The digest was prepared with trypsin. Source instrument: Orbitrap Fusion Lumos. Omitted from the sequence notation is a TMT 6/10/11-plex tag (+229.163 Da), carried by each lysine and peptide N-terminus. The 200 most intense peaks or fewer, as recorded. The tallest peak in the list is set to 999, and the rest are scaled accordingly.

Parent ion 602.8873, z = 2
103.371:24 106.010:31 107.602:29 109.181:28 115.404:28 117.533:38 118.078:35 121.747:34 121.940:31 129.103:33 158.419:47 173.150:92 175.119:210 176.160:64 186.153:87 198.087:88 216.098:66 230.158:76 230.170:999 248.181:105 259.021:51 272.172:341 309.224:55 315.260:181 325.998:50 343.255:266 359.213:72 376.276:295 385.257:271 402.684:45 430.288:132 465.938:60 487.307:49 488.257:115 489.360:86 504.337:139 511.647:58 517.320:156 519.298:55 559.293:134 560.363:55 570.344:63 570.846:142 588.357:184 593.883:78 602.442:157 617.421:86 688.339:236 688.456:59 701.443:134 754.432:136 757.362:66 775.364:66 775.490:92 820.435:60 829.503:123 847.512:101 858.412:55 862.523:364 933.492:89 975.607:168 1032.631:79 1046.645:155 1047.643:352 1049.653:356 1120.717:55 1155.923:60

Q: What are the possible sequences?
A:
1. LSSALQK | confident

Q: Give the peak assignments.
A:
y1 376.28
y2 504.34
y3 617.42
y4 688.46
y5 775.49
y6 862.52
b1 343.26
b2 430.29
b3 517.32
b4 588.36
b5 701.44
b6 829.50
y2-NH3 487.31
b4-H2O 570.34
a1 315.26
a4 560.36
precursor-H2O^2+ 593.88
intact tag 230.17

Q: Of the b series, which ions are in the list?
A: b1, b2, b3, b4, b5 and b6.

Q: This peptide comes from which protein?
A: Tuftelin-interacting protein 11 (TFIP11, A1XD97), residues 574 to 580.